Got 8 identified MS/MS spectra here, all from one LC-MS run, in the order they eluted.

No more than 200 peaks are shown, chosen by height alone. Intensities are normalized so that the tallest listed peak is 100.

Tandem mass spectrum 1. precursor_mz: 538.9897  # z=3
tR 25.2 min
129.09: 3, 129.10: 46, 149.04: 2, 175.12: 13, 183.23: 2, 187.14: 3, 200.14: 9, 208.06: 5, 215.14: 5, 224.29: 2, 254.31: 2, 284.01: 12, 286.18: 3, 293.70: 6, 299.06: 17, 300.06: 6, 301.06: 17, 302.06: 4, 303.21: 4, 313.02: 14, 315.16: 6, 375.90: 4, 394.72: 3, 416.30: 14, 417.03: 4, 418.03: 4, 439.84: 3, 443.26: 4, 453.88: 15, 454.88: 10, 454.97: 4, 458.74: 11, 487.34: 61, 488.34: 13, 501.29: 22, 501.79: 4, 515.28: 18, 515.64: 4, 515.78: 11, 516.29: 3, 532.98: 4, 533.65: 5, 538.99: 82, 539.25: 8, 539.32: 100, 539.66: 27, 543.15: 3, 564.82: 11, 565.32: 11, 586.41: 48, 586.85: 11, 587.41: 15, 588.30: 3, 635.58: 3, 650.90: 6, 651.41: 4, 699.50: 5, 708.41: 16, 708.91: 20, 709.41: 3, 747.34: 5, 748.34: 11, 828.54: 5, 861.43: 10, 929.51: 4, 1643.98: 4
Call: AKDKKTDEIVALKR
Est. probability: 99%
Matched intensity: 67%
What each peak is: 175.12 = y1, 200.14 = b2, 286.18 = b5^2, 293.70 = y5^2, 303.21 = y2, 315.16 = b3, 416.30 = y3, 443.26 = b4, 458.74 = b8^2, 487.34 = y4, 488.34 = y4 13C, 515.28 = b9^2, 515.78 = b9^2 13C, 516.29 = b9^2 13C2, 532.98 = precursor-H2O^3, 538.99 = precursor^3, 539.32 = precursor^3 13C, 539.66 = precursor^3 13C2, 564.82 = b10^2, 565.32 = b10^2 13C, 586.41 = y5, 586.85 = y10^2, 587.41 = y5 13C, 650.90 = y11^2, 651.41 = y11^2 13C, 699.50 = y6, 708.41 = y12^2, 708.91 = y12^2 13C, 709.41 = y12^2 13C2, 828.54 = y7

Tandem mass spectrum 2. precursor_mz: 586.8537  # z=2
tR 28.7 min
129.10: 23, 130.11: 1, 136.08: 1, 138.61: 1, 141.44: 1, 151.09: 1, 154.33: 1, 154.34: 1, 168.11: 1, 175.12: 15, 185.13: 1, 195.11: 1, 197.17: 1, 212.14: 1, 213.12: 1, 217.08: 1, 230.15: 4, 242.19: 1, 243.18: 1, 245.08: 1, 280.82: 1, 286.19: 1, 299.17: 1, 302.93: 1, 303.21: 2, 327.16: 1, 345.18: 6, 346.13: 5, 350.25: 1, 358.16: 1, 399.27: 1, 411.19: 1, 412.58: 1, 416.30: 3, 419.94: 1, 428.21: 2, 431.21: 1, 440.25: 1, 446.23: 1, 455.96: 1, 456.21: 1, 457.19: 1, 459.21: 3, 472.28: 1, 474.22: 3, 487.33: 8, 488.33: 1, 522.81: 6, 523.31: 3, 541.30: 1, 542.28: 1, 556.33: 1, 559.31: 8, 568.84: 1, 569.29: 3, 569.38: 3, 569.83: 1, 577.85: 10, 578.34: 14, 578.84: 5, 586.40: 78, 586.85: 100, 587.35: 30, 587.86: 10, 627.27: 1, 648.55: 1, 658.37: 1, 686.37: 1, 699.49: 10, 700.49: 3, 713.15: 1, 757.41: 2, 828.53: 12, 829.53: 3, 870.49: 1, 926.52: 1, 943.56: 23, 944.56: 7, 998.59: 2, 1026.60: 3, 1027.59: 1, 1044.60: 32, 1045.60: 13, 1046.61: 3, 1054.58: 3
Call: KTDEIVALKR
Est. probability: 99%
Matched intensity: 73%
What each peak is: 175.12 = y1, 185.13 = internal AL, 212.14 = b2-H2O, 213.12 = b2-NH3, 217.08 = internal TD, 230.15 = b2, 242.19 = internal LK, 245.08 = internal DE, 286.19 = y2-NH3, 303.21 = y2, 327.16 = b3-H2O, 345.18 = b3, 346.13 = internal TDE, 350.25 = y6^2, 358.16 = internal DEI, 399.27 = y3-NH3, 416.30 = y3, 446.23 = a4, 456.21 = b4-H2O, 457.19 = b4-NH3, 459.21 = internal TDEI, 472.28 = y8^2, 474.22 = b4, 487.33 = y4, 488.33 = y4 13C, 522.81 = y9^2, 523.31 = y9^2 13C, 569.29 = b5-H2O, 569.38 = y5-NH3, 577.85 = precursor-H2O^2, 578.34 = precursor-NH3^2, 578.84 = precursor-NH3^2 13C, 586.85 = precursor^2, 587.35 = precursor^2 13C, 587.86 = precursor^2 13C2, 686.37 = b6, 699.49 = y6, 700.49 = y6 13C, 757.41 = b7, 828.53 = y7, 829.53 = y7 13C, 870.49 = b8, 943.56 = y8, 944.56 = y8 13C, 998.59 = b9, 1026.60 = y9-H2O, 1027.59 = y9-NH3, 1044.60 = y9, 1045.60 = y9 13C, 1046.61 = y9 13C2

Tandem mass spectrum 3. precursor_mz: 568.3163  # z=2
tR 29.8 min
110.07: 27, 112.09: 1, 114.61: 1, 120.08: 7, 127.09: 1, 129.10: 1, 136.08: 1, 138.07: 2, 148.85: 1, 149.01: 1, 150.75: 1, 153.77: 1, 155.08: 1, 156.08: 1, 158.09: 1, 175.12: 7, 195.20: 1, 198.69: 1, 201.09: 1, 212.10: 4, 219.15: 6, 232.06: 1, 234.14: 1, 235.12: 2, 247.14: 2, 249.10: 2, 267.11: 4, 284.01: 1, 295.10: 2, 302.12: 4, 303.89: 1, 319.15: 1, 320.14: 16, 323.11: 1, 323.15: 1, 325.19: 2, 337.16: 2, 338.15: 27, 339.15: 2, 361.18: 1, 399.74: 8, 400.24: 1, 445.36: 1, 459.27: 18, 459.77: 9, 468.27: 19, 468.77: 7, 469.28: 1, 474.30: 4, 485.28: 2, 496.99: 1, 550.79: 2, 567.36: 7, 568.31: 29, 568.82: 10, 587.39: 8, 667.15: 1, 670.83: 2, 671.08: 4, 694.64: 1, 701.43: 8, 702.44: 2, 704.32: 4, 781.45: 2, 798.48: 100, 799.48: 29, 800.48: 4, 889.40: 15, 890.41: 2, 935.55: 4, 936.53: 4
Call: AQ(+0.98)HPNIVTVR
Est. probability: 95%
Matched intensity: 80%
What each peak is: 110.07 = imm(H), 112.09 = imm(R-NH3), 158.09 = y1-NH3, 175.12 = y1, 201.09 = b2, 212.10 = internal PN, 235.12 = internal HP, 267.11 = internal Q(+0.98)H, 320.14 = b3-H2O, 323.15 = b6-NH3^2, 325.19 = internal PNI, 338.15 = b3, 339.15 = b3 13C, 399.74 = y7^2, 400.24 = y7^2 13C, 459.27 = y8-H2O^2, 459.77 = y8-H2O^2 13C, 468.27 = y8^2, 468.77 = y8^2 13C, 469.28 = y8^2 13C2, 474.30 = y4, 568.31 = precursor^2, 568.82 = precursor^2 13C, 587.39 = y5, 701.43 = y6, 702.44 = y6 13C, 781.45 = y7-NH3, 798.48 = y7, 799.48 = y7 13C, 800.48 = y7 13C2, 935.55 = y8

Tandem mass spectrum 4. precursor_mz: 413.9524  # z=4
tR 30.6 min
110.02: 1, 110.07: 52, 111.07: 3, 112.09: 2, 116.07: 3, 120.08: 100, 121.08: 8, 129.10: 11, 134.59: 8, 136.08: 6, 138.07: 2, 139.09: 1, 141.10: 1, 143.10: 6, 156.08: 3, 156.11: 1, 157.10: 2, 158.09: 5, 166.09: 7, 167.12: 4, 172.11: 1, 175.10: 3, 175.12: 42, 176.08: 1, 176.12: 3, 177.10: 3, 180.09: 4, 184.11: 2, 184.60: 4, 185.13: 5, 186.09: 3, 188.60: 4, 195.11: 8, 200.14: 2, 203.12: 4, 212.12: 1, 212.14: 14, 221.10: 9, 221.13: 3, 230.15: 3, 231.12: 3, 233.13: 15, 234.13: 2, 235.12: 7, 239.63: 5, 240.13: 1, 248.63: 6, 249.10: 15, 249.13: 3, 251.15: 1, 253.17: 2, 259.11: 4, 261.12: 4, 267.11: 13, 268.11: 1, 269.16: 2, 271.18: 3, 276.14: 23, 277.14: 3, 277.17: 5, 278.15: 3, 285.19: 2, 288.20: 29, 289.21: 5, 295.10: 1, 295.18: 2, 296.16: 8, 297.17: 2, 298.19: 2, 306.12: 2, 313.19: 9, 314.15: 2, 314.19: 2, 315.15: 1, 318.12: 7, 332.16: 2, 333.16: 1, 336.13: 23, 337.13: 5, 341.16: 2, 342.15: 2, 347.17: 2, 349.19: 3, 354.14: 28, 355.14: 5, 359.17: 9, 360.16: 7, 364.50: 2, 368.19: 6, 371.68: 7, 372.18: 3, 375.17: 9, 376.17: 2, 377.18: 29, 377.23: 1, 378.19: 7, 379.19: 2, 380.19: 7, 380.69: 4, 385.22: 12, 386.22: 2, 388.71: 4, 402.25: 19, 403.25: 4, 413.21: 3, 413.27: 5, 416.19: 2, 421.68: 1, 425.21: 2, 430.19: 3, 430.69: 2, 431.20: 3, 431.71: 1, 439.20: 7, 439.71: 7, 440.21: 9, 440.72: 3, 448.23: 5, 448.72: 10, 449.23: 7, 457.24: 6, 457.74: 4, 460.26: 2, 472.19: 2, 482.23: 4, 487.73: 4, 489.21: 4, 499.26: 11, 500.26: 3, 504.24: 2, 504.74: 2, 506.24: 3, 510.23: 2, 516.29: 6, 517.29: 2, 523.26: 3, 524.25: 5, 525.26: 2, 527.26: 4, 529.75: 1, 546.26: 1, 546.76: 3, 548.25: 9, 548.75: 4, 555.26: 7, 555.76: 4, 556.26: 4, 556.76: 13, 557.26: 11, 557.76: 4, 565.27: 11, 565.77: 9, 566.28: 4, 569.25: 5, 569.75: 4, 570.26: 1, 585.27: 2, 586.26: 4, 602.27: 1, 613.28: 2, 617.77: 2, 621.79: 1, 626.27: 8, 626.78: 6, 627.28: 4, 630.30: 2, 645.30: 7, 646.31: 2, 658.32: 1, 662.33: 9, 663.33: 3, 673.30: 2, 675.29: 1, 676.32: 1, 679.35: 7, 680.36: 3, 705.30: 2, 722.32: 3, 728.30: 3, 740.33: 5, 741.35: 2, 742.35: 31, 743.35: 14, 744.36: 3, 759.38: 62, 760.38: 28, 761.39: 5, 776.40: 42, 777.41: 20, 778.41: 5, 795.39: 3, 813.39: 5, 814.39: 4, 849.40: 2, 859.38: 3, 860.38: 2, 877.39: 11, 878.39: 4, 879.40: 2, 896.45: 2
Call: KM(+15.99)TFSEHPYNNLR
Est. probability: 99%
Matched intensity: 71%
What each peak is: 110.07 = imm(H), 111.07 = imm(H) 13C, 112.09 = imm(R-NH3), 120.08 = imm(F), 121.08 = imm(F) 13C, 136.08 = imm(Y), 158.09 = y1-NH3, 175.12 = y1, 176.12 = y1 13C, 180.09 = b3-H2O^2, 212.14 = b2-CH4SO, 233.13 = internal PY-CO, 234.13 = internal PY-CO 13C, 235.12 = internal HP, 249.10 = internal EH-H2O, 259.11 = b2-NH3, 261.12 = internal PY, 267.11 = internal EH, 268.11 = internal EH 13C, 271.18 = y2-NH3, 276.14 = b2, 277.14 = b2 13C, 288.20 = y2, 289.21 = y2 13C, 313.19 = b3-CH4SO, 314.19 = b3-CH4SO 13C, 336.13 = internal SEH-H2O, 337.13 = internal SEH-H2O 13C, 349.19 = a3, 354.14 = internal SEH, 355.14 = internal SEH 13C, 359.17 = b3-H2O, 360.16 = b3-NH3, 375.17 = internal PYN, 376.17 = internal PYN 13C, 377.18 = b3, 378.19 = b3 13C, 380.19 = y6-NH3^2, 380.69 = y6-NH3^2 13C, 385.22 = y3-NH3, 386.22 = y3-NH3 13C, 388.71 = y6^2, 402.25 = y3, 403.25 = y3 13C, 430.19 = b7-H2O^2, 439.20 = b7^2, 448.72 = y7-NH3^2, 449.23 = y7-NH3^2 13C, 457.24 = y7^2, 457.74 = y7^2 13C, 460.26 = b4-CH4SO, 487.73 = b8^2, 489.21 = internal PYNN, 499.26 = y4-NH3, 500.26 = y4-NH3 13C, 506.24 = b4-H2O, 516.29 = y4, 517.29 = y4 13C, 524.25 = b4, 525.26 = b4 13C, 556.76 = y9-NH3^2, 557.26 = y9-NH3^2 13C, 557.76 = y9-NH3^2 13C2, 565.27 = y9^2, 565.77 = y9^2 13C, 566.28 = y9^2 13C2, 569.25 = b9^2, 569.75 = b9^2 13C, 626.27 = b10^2, 626.78 = b10^2 13C, 627.28 = b10^2 13C2, 630.30 = y10-NH3^2, 662.33 = y5-NH3, 663.33 = y5-NH3 13C, 676.32 = b6-CH4SO, 679.35 = y5, 680.36 = y5 13C, 722.32 = b6-H2O, 740.33 = b6, 759.38 = y6-NH3, 760.38 = y6-NH3 13C, 761.39 = y6-NH3 13C2, 776.40 = y6, 777.41 = y6 13C, 778.41 = y6 13C2, 813.39 = b7-CH4SO, 814.39 = b7-CH4SO 13C, 849.40 = a7, 859.38 = b7-H2O, 860.38 = b7-H2O 13C, 877.39 = b7, 878.39 = b7 13C

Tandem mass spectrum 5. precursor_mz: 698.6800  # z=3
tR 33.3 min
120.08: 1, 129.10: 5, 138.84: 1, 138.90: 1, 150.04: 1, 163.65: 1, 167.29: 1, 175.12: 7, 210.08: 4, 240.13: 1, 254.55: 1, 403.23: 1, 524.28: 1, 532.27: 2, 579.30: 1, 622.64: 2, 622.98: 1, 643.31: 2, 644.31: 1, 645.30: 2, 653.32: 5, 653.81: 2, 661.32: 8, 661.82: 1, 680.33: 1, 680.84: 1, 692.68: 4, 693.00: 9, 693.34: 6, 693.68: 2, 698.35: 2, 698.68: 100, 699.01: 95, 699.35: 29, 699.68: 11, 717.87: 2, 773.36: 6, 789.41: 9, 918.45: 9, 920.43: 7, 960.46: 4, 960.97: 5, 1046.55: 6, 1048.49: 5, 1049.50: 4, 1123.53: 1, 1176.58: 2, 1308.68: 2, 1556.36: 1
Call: VERMEQFQKEKEELDR
Est. probability: 99%
Matched intensity: 90%
Protein match: Hsp90 co-chaperone Cdc37 (CDC37, Q16543)
What each peak is: 120.08 = imm(F), 175.12 = y1, 403.23 = y3, 532.27 = y4, 579.30 = y9-NH3^2, 622.64 = y14^3, 622.98 = y14^3 13C, 645.30 = b5, 653.32 = b10^2, 653.81 = b10^2 13C, 661.32 = y5, 692.68 = precursor-H2O^3, 693.00 = precursor-NH3^3, 693.34 = precursor-NH3^3 13C, 693.68 = precursor-NH3^3 13C2, 698.68 = precursor^3, 699.01 = precursor^3 13C, 699.35 = precursor^3 13C2, 699.68 = precursor^3 13C3, 773.36 = b6, 789.41 = y6, 918.45 = y7, 920.43 = b7, 960.46 = b15^2, 1046.55 = y8, 1048.49 = b8, 1049.50 = b8 13C, 1176.58 = b9

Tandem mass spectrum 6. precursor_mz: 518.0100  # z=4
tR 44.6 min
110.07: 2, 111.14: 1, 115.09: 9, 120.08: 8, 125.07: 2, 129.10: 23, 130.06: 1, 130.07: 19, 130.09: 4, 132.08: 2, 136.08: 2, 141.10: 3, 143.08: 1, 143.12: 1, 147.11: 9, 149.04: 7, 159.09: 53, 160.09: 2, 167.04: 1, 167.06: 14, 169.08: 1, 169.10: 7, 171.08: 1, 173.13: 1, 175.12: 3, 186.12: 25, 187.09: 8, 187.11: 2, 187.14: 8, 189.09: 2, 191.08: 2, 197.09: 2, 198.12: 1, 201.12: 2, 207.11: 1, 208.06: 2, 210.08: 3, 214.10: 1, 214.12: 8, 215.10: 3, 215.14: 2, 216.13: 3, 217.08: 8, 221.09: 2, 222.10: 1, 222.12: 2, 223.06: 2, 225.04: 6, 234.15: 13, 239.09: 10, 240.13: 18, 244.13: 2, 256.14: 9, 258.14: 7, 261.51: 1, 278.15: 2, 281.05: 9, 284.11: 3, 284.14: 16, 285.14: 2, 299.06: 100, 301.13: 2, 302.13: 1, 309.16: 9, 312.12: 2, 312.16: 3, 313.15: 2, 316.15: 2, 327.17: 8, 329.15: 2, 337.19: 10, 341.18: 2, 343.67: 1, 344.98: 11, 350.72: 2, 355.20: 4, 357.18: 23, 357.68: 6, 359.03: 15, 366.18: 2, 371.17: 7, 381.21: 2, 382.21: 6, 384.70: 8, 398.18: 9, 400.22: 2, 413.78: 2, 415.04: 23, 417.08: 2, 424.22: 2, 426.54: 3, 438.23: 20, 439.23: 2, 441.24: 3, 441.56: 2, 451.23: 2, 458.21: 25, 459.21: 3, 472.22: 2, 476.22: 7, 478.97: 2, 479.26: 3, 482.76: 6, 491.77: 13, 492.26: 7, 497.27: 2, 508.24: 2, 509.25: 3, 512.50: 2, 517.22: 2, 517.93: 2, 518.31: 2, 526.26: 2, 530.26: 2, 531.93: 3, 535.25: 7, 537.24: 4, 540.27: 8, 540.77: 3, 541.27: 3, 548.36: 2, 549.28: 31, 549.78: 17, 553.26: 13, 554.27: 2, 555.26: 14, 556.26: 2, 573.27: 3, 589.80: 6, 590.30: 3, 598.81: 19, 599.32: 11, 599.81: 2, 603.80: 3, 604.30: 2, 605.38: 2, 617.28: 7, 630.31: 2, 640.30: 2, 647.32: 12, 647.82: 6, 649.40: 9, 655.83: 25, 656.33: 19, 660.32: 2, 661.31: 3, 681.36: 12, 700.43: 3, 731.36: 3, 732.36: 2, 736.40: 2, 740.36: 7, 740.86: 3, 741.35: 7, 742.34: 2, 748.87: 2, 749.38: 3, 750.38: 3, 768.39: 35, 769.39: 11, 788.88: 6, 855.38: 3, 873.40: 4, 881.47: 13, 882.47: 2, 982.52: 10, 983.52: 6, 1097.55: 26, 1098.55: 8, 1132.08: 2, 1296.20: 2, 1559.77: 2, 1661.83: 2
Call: EKSMPWNVDTLSKDGFSK
Est. probability: 90%
Matched intensity: 59%
Protein match: Hsp90 co-chaperone Cdc37 (CDC37, Q16543)
What each peak is: 120.08 = imm(F), 129.10 = y1-H2O, 130.09 = y1-NH3, 147.11 = y1, 159.09 = imm(W), 160.09 = imm(W) 13C, 173.13 = internal LS-CO, 186.12 = internal NV-CO, 187.11 = internal VD-CO, 187.14 = internal TL-CO, 189.09 = internal DT-CO, 201.12 = internal LS, 214.12 = internal NV, 215.10 = internal VD, 215.14 = internal TL, 216.13 = y2-H2O, 217.08 = internal DT, 234.15 = y2, 240.13 = b2-H2O, 244.13 = internal KD, 256.14 = internal PW-CO, 258.14 = b2, 284.14 = internal PW, 285.14 = internal PW 13C, 301.13 = internal WN, 316.15 = internal VDT, 327.17 = b3-H2O, 329.15 = internal NVD, 341.18 = y6^2, 371.17 = b6-H2O^2, 384.70 = y7^2, 398.18 = internal PWN, 438.23 = y4, 441.24 = y8^2, 458.21 = b4-H2O, 459.21 = b4-H2O 13C, 476.22 = b4, 482.76 = y9-H2O^2, 491.77 = y9^2, 492.26 = y9^2 13C, 531.93 = y14^3, 535.25 = y5-H2O, 540.27 = y10-H2O^2, 540.77 = y10-H2O^2 13C, 541.27 = y10-H2O^2 13C2, 549.28 = y10^2, 549.78 = y10^2 13C, 553.26 = y5, 554.27 = y5 13C, 555.26 = b5-H2O, 556.26 = b5-H2O 13C, 573.27 = b5, 589.80 = y11-H2O^2, 590.30 = y11-H2O^2 13C, 598.81 = y11^2, 647.32 = y17^3, 655.83 = y12^2, 656.33 = y12^2 13C, 681.36 = y6, 740.36 = y13-NH3^2, 740.86 = y13-NH3^2 13C, 748.87 = y13^2, 749.38 = y13^2 13C, 768.39 = y7, 769.39 = y7 13C, 788.88 = y14-NH3^2, 855.38 = b7-H2O, 873.40 = b7, 881.47 = y8, 882.47 = y8 13C, 982.52 = y9, 983.52 = y9 13C, 1097.55 = y10, 1098.55 = y10 13C

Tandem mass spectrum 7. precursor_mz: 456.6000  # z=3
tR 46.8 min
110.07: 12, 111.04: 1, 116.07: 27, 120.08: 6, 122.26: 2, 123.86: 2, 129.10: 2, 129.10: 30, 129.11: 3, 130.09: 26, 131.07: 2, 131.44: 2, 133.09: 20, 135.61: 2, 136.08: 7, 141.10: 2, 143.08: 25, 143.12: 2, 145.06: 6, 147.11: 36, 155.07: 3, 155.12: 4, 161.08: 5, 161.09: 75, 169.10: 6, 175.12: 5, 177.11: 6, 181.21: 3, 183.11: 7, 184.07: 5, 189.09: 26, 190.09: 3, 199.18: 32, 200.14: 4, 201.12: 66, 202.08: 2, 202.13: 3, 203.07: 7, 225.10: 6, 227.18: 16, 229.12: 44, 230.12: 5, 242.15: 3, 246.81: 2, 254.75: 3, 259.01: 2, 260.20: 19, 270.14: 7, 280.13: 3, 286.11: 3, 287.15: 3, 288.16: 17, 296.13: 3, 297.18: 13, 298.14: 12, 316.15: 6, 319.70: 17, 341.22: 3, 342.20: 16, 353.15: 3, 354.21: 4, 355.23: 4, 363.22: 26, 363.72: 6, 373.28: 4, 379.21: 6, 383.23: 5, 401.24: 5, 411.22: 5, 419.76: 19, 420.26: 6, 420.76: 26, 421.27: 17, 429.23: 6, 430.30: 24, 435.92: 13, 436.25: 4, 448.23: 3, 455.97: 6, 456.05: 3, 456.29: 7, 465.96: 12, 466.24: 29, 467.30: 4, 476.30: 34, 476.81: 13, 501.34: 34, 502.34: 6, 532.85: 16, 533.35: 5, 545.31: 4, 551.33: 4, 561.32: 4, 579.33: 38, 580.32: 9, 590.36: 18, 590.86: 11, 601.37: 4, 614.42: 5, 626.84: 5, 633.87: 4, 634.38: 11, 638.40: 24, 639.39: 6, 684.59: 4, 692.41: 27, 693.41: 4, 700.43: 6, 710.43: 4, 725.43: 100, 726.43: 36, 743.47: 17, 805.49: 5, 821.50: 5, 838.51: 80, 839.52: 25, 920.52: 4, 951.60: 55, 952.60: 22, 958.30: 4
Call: TSN(+0.98)LLLSHAGILK
Est. probability: 99%
Matched intensity: 67%
What each peak is: 110.07 = imm(H), 129.10 = y1-H2O, 130.09 = y1-NH3, 147.11 = y1, 161.09 = a2, 183.11 = internal LS-H2O, 189.09 = b2, 190.09 = b2 13C, 199.18 = internal LL-CO, 201.12 = internal LS, 202.13 = internal LS 13C, 203.07 = internal SN(+0.98), 225.10 = internal SH, 227.18 = internal LL, 229.12 = internal N(+0.98)L, 230.12 = internal N(+0.98)L 13C, 242.15 = internal AGI, 260.20 = y2, 286.11 = b3-H2O, 296.13 = internal SHA, 298.14 = internal SN(+0.98)L-H2O, 316.15 = internal SN(+0.98)L, 319.70 = y6^2, 342.20 = internal N(+0.98)LL, 353.15 = internal SHAG, 354.21 = y7-H2O^2, 355.23 = internal AGIL, 363.22 = y7^2, 363.72 = y7^2 13C, 373.28 = y3, 379.21 = internal HAGI, 419.76 = y8^2, 420.26 = y8^2 13C, 429.23 = internal SN(+0.98)LL, 430.30 = y4, 467.30 = y9-H2O^2, 476.30 = y9^2, 476.81 = y9^2 13C, 501.34 = y5, 502.34 = y5 13C, 532.85 = y10^2, 590.36 = y11^2, 590.86 = y11^2 13C, 633.87 = y12^2, 638.40 = y6, 725.43 = y7, 726.43 = y7 13C, 838.51 = y8, 839.52 = y8 13C, 951.60 = y9, 952.60 = y9 13C

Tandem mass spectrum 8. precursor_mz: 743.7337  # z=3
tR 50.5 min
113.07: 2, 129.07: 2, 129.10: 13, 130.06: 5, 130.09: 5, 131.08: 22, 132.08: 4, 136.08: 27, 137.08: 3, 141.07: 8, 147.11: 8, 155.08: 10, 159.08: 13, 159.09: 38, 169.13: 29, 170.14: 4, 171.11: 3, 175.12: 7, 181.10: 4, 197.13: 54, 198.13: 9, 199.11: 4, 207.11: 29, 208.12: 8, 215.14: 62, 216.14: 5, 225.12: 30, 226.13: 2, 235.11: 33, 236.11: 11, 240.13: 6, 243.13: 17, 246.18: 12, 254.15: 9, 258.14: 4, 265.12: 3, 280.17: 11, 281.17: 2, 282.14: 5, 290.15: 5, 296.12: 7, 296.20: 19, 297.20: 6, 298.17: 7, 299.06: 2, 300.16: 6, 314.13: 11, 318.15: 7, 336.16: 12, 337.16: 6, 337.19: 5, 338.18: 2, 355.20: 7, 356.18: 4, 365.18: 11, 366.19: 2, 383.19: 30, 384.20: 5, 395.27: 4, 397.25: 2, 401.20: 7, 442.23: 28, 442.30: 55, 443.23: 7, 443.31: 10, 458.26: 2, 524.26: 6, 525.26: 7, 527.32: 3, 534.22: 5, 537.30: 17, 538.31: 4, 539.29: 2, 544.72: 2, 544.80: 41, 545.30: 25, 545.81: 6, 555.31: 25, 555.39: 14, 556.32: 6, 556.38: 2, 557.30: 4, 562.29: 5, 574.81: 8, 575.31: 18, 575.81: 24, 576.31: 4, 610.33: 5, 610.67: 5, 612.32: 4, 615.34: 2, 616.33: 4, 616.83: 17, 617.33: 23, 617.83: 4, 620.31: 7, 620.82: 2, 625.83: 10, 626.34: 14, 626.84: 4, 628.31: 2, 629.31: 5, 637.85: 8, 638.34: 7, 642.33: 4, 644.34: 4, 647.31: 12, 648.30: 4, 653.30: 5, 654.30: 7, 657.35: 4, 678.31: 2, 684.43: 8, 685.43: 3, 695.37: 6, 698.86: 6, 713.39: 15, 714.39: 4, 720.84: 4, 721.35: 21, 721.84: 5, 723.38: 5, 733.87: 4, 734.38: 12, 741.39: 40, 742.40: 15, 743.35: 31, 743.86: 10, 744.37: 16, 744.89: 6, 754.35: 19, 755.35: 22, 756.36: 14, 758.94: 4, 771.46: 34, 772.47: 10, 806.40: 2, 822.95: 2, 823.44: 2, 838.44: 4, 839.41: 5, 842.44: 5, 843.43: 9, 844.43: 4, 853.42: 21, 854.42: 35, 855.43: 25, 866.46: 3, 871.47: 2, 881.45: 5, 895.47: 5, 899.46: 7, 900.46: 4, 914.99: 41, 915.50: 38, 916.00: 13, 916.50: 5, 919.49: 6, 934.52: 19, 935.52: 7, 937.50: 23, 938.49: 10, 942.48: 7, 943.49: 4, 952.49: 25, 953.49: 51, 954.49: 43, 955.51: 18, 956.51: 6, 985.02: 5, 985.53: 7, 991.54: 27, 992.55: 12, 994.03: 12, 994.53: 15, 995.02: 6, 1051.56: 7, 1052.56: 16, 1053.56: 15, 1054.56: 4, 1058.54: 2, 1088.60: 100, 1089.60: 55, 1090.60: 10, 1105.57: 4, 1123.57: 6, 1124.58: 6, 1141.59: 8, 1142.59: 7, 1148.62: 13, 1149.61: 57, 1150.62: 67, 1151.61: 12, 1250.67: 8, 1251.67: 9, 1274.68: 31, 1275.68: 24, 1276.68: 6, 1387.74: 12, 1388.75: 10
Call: ELGTPSEKIWPGYSELPVVK
Est. probability: 99%
Matched intensity: 54%
Protein match: Cyclin-dependent kinase 11A (CDK11A, Q9UQ88)
What each peak is: 129.10 = y1-H2O, 130.09 = y1-NH3, 131.08 = internal GT-CO, 136.08 = imm(Y), 137.08 = imm(Y) 13C, 141.07 = internal GT-H2O, 147.11 = y1, 155.08 = internal PG, 159.08 = internal GT, 159.09 = imm(W), 169.13 = internal PV-CO, 170.14 = internal PV-CO 13C, 171.11 = internal LG, 181.10 = internal TP-H2O, 197.13 = internal PV, 198.13 = internal PV 13C, 199.11 = internal TP, 215.14 = a2, 216.14 = a2 13C, 225.12 = b2-H2O, 226.13 = b2-H2O 13C, 240.13 = internal EK-H2O, 243.13 = b2, 246.18 = y2, 258.14 = internal EK, 282.14 = b3-H2O, 296.12 = internal PSE-H2O, 296.20 = internal PVV, 297.20 = internal PVV 13C, 300.16 = b3, 314.13 = internal PSE, 318.15 = internal PGY, 383.19 = b4-H2O, 384.20 = b4-H2O 13C, 401.20 = b4, 442.23 = internal PSEK, 442.30 = y4, 443.23 = internal PSEK 13C, 443.31 = y4 13C, 458.26 = internal SEKI, 534.22 = internal PGYSE, 544.80 = y10^2, 545.30 = y10^2 13C, 545.81 = y10^2 13C2, 555.31 = internal PSEKI, 555.39 = y5, 556.32 = internal PSEKI 13C, 562.29 = b10-H2O^2, 637.85 = y11^2, 647.31 = internal PGYSEL, 648.30 = internal PGYSEL 13C, 684.43 = y6, 685.43 = y6 13C, 721.35 = b13-NH3^2, 721.84 = b13-NH3^2 13C, 741.39 = internal PSEKIW, 742.40 = internal PSEKIW 13C, 771.46 = y7, 772.47 = y7 13C, 822.95 = y14^2, 914.99 = y16^2, 915.50 = y16^2 13C, 916.00 = y16^2 13C2, 916.50 = y16^2 13C3, 934.52 = y8, 935.52 = y8 13C, 937.50 = b9-H2O, 938.49 = b9-H2O 13C, 985.02 = y18-H2O^2, 985.53 = y18-H2O^2 13C, 991.54 = y9, 992.55 = y9 13C, 994.03 = y18^2, 994.53 = y18^2 13C, 1088.60 = y10, 1089.60 = y10 13C, 1090.60 = y10 13C2, 1123.57 = b10-H2O, 1141.59 = b10, 1142.59 = b10 13C, 1274.68 = y11, 1275.68 = y11 13C, 1276.68 = y11 13C2

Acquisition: The sample derives from Homo sapiens. The digesting enzyme was trypsin. Fragmentation: HCD.